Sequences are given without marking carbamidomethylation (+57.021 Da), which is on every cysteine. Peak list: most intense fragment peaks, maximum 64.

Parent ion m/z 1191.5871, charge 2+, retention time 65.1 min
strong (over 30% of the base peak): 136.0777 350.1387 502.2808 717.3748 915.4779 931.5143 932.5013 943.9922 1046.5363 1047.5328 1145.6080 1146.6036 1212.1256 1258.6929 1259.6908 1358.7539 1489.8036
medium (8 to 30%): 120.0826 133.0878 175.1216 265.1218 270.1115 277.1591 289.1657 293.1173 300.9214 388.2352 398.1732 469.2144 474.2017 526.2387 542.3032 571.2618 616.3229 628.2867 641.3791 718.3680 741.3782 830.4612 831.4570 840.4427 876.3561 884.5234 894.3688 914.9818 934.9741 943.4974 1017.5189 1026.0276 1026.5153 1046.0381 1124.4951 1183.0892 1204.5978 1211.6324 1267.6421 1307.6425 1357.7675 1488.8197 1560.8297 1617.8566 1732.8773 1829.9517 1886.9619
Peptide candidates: unidentified
Observed mass: 2381.160 Da

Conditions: Conditions of this sample: material: bacterial cells; medium: meat simulation medium; time: exponential growth phase. Cleaved with trypsin. Fragmentation by HCD; spectra measured on Q Exactive HF-X.